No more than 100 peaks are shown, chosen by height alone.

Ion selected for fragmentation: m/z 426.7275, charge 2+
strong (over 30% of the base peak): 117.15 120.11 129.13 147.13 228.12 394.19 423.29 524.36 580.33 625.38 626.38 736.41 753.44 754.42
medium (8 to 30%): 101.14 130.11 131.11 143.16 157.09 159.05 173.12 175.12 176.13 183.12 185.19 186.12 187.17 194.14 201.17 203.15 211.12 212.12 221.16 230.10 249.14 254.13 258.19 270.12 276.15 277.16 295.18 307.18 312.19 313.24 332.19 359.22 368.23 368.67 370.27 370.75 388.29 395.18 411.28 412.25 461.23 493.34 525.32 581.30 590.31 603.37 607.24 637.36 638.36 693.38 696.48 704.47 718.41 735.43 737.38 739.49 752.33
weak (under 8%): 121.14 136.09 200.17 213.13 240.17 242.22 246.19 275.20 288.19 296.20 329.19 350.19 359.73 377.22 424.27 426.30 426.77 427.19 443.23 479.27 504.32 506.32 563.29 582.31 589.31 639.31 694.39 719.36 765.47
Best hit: VQTTFEK - almost certain
Modified residues: none
Formula: C38H61N9O13
Intensity explained: 38%
Measured neutral mass: 851.440 Da
Peak assignments: y5 = 625.38, y6 = 753.44, y1-H2O = 129.13, immonium F = 120.11, y5 13C = 626.38, y1 = 147.13, y4 = 524.36, b2 = 228.12, y3 = 423.29, y6 13C = 754.42, y2 = 276.15, y2-H2O = 258.19, b2-NH3 = 211.12, y6-H2O = 735.43, y5²⁺ = 313.24, b3-NH3 = 312.19, y4 13C = 525.32, y6²⁺ = 377.22, y3 13C = 424.27, b3 = 329.19, a2 = 200.17, y4-H2O = 506.32

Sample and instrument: Species: Nitrosopumilus maritimus SCM1. Sample conditions: strain: SCM1; material: whole cells; medium: trace metal clean medium with 1 mM ammonia. Enzyme used for proteolysis: trypsin. Mass spectrometer: Orbitrap Fusion. Fragment tolerance: 0.5 m/z.